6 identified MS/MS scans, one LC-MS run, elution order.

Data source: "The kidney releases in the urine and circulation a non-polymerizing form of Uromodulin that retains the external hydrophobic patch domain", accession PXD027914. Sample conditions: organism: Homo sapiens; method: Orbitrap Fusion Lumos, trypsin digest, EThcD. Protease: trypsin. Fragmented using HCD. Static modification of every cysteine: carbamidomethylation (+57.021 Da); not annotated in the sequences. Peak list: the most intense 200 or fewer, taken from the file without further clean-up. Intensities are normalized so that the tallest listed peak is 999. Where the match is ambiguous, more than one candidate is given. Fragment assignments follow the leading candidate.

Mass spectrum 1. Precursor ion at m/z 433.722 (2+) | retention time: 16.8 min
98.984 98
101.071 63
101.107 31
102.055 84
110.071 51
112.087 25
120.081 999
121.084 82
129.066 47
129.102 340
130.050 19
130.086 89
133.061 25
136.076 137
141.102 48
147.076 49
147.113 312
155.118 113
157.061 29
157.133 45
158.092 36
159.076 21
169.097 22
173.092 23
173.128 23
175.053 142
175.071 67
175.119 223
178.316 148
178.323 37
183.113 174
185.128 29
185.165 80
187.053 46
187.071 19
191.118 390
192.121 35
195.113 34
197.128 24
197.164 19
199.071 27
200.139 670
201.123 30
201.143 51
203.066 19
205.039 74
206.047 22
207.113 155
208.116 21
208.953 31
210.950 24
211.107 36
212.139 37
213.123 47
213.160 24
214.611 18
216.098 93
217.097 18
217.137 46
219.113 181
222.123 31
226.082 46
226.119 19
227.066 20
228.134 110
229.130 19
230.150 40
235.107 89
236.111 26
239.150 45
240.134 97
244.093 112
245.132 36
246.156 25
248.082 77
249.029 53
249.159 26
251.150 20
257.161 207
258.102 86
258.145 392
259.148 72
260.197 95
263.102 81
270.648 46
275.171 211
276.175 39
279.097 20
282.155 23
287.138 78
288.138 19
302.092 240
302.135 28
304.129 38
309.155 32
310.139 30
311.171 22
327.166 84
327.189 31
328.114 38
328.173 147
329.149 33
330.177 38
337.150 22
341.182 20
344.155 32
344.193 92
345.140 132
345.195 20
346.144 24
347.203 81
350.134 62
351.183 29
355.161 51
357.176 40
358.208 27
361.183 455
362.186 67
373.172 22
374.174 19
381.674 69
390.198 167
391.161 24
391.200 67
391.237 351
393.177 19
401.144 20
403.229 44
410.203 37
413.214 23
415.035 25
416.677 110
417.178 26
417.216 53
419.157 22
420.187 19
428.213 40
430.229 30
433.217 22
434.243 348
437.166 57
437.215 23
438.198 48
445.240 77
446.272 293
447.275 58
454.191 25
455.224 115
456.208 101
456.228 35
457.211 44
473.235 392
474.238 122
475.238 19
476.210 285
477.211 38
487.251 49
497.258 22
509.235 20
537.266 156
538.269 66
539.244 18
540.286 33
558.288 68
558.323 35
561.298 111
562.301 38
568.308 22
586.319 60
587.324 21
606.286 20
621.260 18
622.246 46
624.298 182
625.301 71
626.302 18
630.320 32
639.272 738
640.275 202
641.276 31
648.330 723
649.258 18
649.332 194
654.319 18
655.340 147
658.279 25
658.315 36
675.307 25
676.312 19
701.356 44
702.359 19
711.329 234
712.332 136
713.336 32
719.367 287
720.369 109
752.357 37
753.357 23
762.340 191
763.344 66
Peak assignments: 175.119 = y1 +R, 246.156 = y2 +A, 347.203 = y3 +T, 446.272 = y4 +V, 561.298 = y5 +D, 648.330 = y6 +S, 719.367 = y7 +A, 219.113 = b2 +FA, 158.092 = y1-NH3, 229.130 = y2-NH3, 330.177 = y3-NH3, 630.320 = y6-H2O, 701.356 = y7-H2O, 351.183 = y7-H2O^2+, 191.118 = a2, 302.135 = int(SDV), 373.172 = int(ASDV), 112.087 = immonium R-NH3, 120.081 = immonium F, 121.084 = immonium F iso1, 192.121 = a2 iso1, 447.275 = y4 iso1, 562.301 = y5 iso1, 649.332 = y6 iso1, 702.359 = y7-H2O iso1, 720.369 = y7 iso1
Likeliest peptide: FASDVTAR (high, 99%)
Another precursor seems to contribute: KTNELSSFDQK [z=3] - 147.113 = y1, 230.150 = b2, 275.171 = y2, 344.193 = b3, 390.198 = y3, 473.235 = b4, 537.266 = y4, 586.319 = b5, 624.298 = y5, 711.329 = y6

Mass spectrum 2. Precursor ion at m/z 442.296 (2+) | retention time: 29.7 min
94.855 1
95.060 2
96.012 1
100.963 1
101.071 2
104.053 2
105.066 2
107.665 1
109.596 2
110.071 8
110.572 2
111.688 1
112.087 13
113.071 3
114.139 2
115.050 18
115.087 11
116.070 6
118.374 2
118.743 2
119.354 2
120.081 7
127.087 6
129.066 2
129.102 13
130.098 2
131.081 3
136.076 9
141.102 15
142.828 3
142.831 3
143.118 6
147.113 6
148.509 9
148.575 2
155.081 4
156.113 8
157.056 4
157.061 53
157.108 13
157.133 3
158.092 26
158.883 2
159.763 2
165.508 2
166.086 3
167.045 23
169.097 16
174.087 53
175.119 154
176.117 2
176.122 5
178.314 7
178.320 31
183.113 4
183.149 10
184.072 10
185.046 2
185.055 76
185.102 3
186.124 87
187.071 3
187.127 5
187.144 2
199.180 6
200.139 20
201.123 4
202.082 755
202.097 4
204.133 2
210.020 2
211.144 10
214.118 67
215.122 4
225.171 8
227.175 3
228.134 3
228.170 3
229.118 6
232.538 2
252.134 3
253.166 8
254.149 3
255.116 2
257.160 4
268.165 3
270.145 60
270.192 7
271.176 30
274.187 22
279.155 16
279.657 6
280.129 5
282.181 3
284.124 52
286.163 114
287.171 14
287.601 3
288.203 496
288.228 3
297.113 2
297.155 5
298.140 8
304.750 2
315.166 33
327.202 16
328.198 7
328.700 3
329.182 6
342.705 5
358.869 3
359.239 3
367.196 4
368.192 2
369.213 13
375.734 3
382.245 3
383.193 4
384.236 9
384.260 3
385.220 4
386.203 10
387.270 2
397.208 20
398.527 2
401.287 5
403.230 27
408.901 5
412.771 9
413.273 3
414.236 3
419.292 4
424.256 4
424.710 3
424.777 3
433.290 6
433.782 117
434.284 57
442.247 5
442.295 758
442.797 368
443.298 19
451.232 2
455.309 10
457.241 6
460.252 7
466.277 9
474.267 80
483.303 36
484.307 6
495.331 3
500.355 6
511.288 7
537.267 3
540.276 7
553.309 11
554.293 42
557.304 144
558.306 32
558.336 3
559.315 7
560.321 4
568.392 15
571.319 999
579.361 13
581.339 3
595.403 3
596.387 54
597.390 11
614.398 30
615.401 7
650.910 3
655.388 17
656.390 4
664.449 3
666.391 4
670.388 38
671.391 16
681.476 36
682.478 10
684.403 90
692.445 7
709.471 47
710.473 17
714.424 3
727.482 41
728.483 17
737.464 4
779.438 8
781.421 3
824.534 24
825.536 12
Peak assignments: 175.119 = y1 +R, 288.203 = y2 +L, 401.287 = y3 +L, 500.355 = y4 +V, 614.398 = y5 +N, 727.482 = y6 +L, 270.192 = b2 +RL, 384.236 = b3 +N, 483.303 = b4 +V, 596.387 = b5 +L, 709.471 = b6 +L, 157.108 = y1-H2O, 158.092 = y1-NH3, 271.176 = y2-NH3, 384.260 = y3-NH3, 253.166 = b2-NH3, 466.277 = b4-NH3, 579.361 = b5-NH3, 692.445 = b6-NH3, 455.309 = a4, 568.392 = a5, 681.476 = a6, 433.290 = precursor-H2O^2+, 433.782 = precursor-NH3^2+, 442.295 = precursor^2+, 112.087 = immonium R-NH3, 176.122 = y1 iso1, 434.284 = precursor-NH3^2+ iso1, 442.797 = precursor^2+ iso1, 443.298 = precursor^2+ iso2, 484.307 = b4 iso1, 597.390 = b5 iso1, 615.401 = y5 iso1, 682.478 = a6 iso1, 710.473 = b6 iso1, 728.483 = y6 iso1
Likeliest peptide: RLNVLLR (high, 99%)
Another precursor seems to contribute: NVIPGEVR [z=2] - 214.118 = b2, 274.187 = y2, 327.202 = b3, 403.230 = y3, 424.256 = b4, 460.252 = y4, 557.304 = y5, 670.388 = y6

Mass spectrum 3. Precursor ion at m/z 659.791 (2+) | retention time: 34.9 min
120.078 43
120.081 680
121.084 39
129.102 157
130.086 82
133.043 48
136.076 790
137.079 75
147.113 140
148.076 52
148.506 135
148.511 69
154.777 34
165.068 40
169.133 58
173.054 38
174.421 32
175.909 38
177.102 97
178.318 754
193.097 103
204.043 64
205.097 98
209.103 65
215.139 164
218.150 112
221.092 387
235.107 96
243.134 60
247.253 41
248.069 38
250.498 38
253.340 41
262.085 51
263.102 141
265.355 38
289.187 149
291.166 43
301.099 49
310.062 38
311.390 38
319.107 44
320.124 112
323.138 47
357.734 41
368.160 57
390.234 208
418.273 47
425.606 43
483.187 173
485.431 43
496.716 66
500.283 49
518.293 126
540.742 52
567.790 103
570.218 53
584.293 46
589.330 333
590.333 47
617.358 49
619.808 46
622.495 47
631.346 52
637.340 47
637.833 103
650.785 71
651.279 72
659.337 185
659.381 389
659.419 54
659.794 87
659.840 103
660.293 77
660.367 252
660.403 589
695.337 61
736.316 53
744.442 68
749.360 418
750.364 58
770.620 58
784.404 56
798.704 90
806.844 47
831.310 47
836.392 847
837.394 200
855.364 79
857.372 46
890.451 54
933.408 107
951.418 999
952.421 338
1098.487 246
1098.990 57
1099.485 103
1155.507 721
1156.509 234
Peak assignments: 147.113 = y1 +K, 218.150 = y2 +A, 289.187 = y3 +A, 390.234 = y4 +T, 518.293 = y5 +Q, 589.330 = y6 +A, 749.360 = y7 +C, 836.392 = y8 +S, 951.418 = y9 +D, 1098.487 = y10 +F, 1155.507 = y11 +G, 221.092 = b2 +YG, 368.160 = b3 +F, 483.187 = b4 +D, 570.218 = b5 +S, 129.102 = y1-H2O, 130.086 = y1-NH3, 500.283 = y5-H2O, 933.408 = y9-H2O, 540.742 = y10-H2O^2+, 193.097 = a2, 650.785 = precursor-H2O^2+, 651.279 = precursor-NH3^2+, 177.102 = int(GF-CO), 205.097 = int(GF), 235.107 = int(FD-CO), 248.069 = int(SC), 263.102 = int(FD), 301.099 = int(SCA-H2O), 319.107 = int(SCA), 320.124 = int(GFD), 120.081 = immonium F, 133.043 = immonium C(cam), 136.076 = immonium Y, 121.084 = immonium F iso1, 137.079 = immonium Y iso1, 590.333 = y6 iso1, 750.364 = y7 iso1, 837.394 = y8 iso1, 952.421 = y9 iso1, 1099.485 = y10 iso1, 1156.509 = y11 iso1
Likeliest peptide: YGFDSCAQTAAK (high, 99%)

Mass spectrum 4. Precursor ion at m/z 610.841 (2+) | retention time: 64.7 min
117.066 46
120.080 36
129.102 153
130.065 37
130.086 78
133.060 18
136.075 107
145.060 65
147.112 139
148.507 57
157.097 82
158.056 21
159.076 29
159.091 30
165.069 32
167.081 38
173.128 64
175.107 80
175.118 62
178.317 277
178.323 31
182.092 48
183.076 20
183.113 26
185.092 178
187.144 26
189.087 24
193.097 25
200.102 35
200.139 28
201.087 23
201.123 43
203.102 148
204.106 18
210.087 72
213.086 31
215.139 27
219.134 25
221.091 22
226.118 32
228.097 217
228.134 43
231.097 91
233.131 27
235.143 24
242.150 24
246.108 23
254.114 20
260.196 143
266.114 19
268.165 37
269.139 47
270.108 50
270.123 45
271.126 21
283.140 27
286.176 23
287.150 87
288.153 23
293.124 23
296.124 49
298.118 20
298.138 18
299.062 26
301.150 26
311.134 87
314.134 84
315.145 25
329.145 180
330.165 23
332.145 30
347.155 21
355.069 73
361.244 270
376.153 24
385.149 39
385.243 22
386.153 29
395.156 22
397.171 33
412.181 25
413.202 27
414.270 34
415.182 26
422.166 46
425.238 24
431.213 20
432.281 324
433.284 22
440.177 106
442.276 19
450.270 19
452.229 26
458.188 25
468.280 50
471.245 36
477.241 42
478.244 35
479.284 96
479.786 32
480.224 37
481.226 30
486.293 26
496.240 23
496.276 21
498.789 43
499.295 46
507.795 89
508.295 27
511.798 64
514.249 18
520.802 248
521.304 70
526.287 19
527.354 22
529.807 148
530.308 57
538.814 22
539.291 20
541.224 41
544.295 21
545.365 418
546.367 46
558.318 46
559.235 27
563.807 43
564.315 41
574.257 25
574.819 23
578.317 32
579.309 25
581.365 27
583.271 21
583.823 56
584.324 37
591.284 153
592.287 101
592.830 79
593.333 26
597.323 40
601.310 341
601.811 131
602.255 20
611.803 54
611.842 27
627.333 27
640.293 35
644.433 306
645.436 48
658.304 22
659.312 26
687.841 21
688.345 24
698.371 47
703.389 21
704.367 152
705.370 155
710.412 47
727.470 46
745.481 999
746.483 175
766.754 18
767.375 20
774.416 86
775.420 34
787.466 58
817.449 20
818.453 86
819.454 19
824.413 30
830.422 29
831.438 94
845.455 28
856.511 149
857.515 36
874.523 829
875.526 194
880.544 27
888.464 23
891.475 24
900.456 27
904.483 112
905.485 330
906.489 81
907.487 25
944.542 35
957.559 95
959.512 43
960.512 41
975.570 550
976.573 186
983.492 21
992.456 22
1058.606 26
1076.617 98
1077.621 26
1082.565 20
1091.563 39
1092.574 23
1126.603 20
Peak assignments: 147.112 = y1 +K, 260.196 = y2 +L, 361.244 = y3 +T, 432.281 = y4 +A, 545.365 = y5 +L, 644.433 = y6 +V, 745.481 = y7 +T, 874.523 = y8 +E, 975.570 = y9 +T, 1076.617 = y10 +T, 538.814 = y10^2+, 145.060 = b2 +GS, 246.108 = b3 +T, 347.155 = b4 +T, 129.102 = y1-H2O, 130.086 = y1-NH3, 414.270 = y4-H2O, 527.354 = y5-H2O, 727.470 = y7-H2O, 856.511 = y8-H2O, 957.559 = y9-H2O, 479.284 = y9-H2O^2+, 1058.606 = y10-H2O, 529.807 = y10-H2O^2+, 228.097 = b3-H2O, 329.145 = b4-H2O, 458.188 = b5-H2O, 559.235 = b6-H2O, 658.304 = b7-H2O, 117.066 = a2, 173.128 = int(TV-CO), 175.107 = int(TT-CO), 183.113 = int(TV-H2O), 185.092 = int(TT-H2O), 187.144 = int(TL-CO), 189.087 = int(ST), 201.123 = int(TV), 203.102 = int(TT), 213.086 = int(TE-H2O), 215.139 = int(TL), 231.097 = int(TE), 268.165 = int(LAT-H2O), 286.176 = int(LAT), 314.134 = int(TTE-H2O), 330.165 = int(ETV), 332.145 = int(TTE), 385.243 = int(TVLA), 431.213 = int(TETV), 204.106 = int(TT) iso1, 433.284 = y4 iso1, 479.786 = y9-H2O^2+ iso1, 530.308 = y10-H2O^2+ iso1, 546.367 = y5 iso1, 645.436 = y6 iso1, 746.483 = y7 iso1, 857.515 = y8-H2O iso1, 875.526 = y8 iso1, 976.573 = y9 iso1, 1077.621 = y10 iso1
Likeliest peptide: GSTTETVLATLK (high, 99%)

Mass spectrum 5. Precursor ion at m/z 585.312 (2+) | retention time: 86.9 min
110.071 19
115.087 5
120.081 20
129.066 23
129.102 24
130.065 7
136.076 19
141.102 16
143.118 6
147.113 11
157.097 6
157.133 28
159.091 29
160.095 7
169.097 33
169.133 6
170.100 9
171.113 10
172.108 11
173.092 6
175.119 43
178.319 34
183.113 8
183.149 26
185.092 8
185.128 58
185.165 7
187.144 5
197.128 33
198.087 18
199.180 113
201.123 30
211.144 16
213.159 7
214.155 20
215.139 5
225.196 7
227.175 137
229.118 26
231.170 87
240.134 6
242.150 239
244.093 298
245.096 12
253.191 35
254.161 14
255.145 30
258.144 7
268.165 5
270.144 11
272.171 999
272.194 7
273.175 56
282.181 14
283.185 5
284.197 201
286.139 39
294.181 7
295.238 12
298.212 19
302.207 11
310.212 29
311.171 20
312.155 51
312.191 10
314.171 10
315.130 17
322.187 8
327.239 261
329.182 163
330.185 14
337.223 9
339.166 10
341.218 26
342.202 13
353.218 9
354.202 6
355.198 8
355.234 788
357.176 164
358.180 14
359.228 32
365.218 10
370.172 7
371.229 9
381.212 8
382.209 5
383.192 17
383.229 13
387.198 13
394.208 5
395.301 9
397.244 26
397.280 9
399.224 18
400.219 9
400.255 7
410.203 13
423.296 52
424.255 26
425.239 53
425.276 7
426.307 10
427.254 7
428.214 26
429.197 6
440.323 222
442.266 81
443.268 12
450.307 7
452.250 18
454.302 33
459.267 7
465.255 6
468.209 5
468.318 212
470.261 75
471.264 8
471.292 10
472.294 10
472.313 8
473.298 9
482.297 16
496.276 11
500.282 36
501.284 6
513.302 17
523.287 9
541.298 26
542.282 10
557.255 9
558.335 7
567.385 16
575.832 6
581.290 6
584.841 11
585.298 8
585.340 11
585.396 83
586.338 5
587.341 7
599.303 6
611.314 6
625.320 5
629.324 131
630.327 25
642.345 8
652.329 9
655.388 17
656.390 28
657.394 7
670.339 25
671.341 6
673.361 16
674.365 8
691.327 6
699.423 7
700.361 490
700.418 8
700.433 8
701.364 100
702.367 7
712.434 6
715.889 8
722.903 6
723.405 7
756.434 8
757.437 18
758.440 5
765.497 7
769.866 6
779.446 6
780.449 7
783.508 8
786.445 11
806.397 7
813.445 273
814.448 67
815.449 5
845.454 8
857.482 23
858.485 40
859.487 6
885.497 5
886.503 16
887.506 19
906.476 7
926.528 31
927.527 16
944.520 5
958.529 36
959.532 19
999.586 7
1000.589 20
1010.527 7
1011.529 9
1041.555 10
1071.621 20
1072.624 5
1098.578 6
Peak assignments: 175.119 = y1 +R, 272.171 = y2 +P, 387.198 = y3 +D, 500.282 = y4 +I, 629.324 = y5 +E, 700.361 = y6 +A, 813.445 = y7 +L, 926.528 = y8 +L, 1041.555 = y9 +D, 1098.578 = y10 +G, 129.066 = b2 +AG, 244.093 = b3 +D, 357.176 = b4 +L, 470.261 = b5 +L, 541.298 = b6 +A, 670.339 = b7 +E, 254.161 = y2-H2O, 255.145 = y2-NH3, 370.172 = y3-NH3, 611.314 = y5-H2O, 339.166 = b4-H2O, 452.250 = b5-H2O, 523.287 = b6-H2O, 652.329 = b7-H2O, 329.182 = a4, 442.266 = a5, 513.302 = a6, 642.345 = a7, 157.133 = int(LA-CO), 185.128 = int(LA), 199.180 = int(LL-CO), 201.123 = int(DL-CO), 227.175 = int(LL), 229.118 = int(DL), 286.139 = int(GDL), 298.212 = int(LLA), 314.171 = int(LAE), 342.202 = int(DLL), 399.224 = int(GDLL), 427.254 = int(LLAE), 429.197 = int(AEID), 245.096 = b3 iso1, 273.175 = y2 iso1, 330.185 = a4 iso1, 358.180 = b4 iso1, 443.268 = a5 iso1, 471.264 = b5 iso1, 501.284 = y4 iso1, 630.327 = y5 iso1, 671.341 = b7 iso1, 701.364 = y6 iso1, 702.367 = y6 iso2, 814.448 = y7 iso1, 815.449 = y7 iso2, 927.527 = y8 iso1
Likeliest peptide: AGDLLAEIDPR (high, 99%)

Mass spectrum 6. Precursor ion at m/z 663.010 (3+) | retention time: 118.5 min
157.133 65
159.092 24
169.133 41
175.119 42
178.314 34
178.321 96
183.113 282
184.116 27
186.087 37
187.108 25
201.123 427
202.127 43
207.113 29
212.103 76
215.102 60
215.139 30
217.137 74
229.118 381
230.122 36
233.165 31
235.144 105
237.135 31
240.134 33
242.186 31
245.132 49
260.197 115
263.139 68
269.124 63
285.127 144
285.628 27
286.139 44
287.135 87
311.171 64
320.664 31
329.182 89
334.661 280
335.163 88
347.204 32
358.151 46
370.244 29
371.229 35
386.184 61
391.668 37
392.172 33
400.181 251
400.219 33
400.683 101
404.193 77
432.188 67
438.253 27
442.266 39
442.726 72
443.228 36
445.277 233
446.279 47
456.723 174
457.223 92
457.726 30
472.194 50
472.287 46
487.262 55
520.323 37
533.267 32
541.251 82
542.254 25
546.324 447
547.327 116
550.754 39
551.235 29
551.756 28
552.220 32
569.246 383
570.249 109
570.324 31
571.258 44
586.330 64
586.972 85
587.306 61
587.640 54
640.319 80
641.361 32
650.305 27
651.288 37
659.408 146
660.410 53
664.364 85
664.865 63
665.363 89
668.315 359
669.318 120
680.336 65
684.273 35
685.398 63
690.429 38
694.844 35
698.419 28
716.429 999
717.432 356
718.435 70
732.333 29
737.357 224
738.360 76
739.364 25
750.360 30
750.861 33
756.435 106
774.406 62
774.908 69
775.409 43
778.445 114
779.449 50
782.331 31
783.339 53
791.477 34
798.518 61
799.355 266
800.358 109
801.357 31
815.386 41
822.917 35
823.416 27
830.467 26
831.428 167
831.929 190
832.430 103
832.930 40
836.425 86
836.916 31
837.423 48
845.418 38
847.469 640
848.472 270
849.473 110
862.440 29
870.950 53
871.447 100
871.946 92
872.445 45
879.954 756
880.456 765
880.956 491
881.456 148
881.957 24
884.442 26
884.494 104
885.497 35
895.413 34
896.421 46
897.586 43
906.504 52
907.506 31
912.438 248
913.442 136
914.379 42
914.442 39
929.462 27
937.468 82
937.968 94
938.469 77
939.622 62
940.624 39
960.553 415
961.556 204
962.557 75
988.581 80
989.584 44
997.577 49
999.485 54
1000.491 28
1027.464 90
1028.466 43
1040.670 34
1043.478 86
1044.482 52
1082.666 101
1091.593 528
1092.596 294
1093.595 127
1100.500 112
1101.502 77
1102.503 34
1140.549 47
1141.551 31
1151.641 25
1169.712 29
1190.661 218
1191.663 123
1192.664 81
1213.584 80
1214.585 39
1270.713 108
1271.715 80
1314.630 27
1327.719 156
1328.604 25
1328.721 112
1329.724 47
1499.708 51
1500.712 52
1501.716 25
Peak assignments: 260.197 = y2 +IK, 445.277 = y4 +GQ, 546.324 = y5 +T, 659.408 = y6 +L, 716.429 = y7 +G, 847.469 = y8 +M, 960.553 = y9 +L, 1091.593 = y10 +M, 1190.661 = y11 +V, 1327.719 = y12 +H, 774.406 = y14^2+ +GY, 831.428 = y15^2+ +N, 879.954 = y16^2+ +P, 586.972 = y16^3+, 937.468 = y17^2+ +D, 229.118 = b2 +LD, 896.421 = b8, 1027.464 = b9 +M, 1140.549 = b10 +L, 1328.604 = b12 +MG, 242.186 = y2-H2O, 370.244 = y3-H2O, 371.229 = y3-NH3, 698.419 = y7-H2O, 822.917 = y15-NH3^2+, 870.950 = y16-H2O^2+, 871.447 = y16-NH3^2+, 912.438 = b17-NH3^2+, 201.123 = a2, 186.087 = int(GQ), 212.103 = int(PN), 215.139 = int(LT), 217.137 = int(ML-CO), 237.135 = int(HV), 245.132 = int(ML), 269.124 = int(PNG), 287.135 = int(TGQ), 329.182 = int(GLTG), 358.151 = int(GYH), 400.219 = int(LTGQ), 432.188 = int(PNGY), 472.194 = int(NGYH), 569.246 = int(PNGYH), 668.315 = int(PNGYHV), 202.127 = a2 iso1, 230.122 = b2 iso1, 446.279 = y4 iso1, 547.327 = y5 iso1, 570.249 = int(PNGYH) iso1, 571.258 = int(PNGYH) iso2, 587.306 = y16^3+ iso1, 587.640 = y16^3+ iso2, 660.410 = y6 iso1, 669.318 = int(PNGYHV) iso1, 717.432 = y7 iso1, 718.435 = y7 iso2, 774.908 = y14^2+ iso1, 775.409 = y14^2+ iso2, 823.416 = y15-NH3^2+ iso1, 831.929 = y15^2+ iso1, 832.430 = y15^2+ iso2, 832.930 = y15^2+ iso3, 848.472 = y8 iso1, 849.473 = y8 iso2, 871.946 = y16-NH3^2+ iso1, 872.445 = y16-NH3^2+ iso2, 880.456 = y16^2+ iso1, 880.956 = y16^2+ iso2, 881.456 = y16^2+ iso3, 937.968 = y17^2+ iso1, 938.469 = y17^2+ iso2, 961.556 = y9 iso1, 962.557 = y9 iso2, 1028.466 = b9 iso1, 1092.596 = y10 iso1, 1093.595 = y10 iso2, 1141.551 = b10 iso1, 1191.663 = y11 iso1, 1192.664 = y11 iso2, 1328.721 = y12 iso1, 1329.724 = y12 iso2
Likeliest peptide: LDPNGYHVMLMGLTGQIK (fairly high, 85%); else LDPNGYHVMLMGLTGQLK (very low, 10%)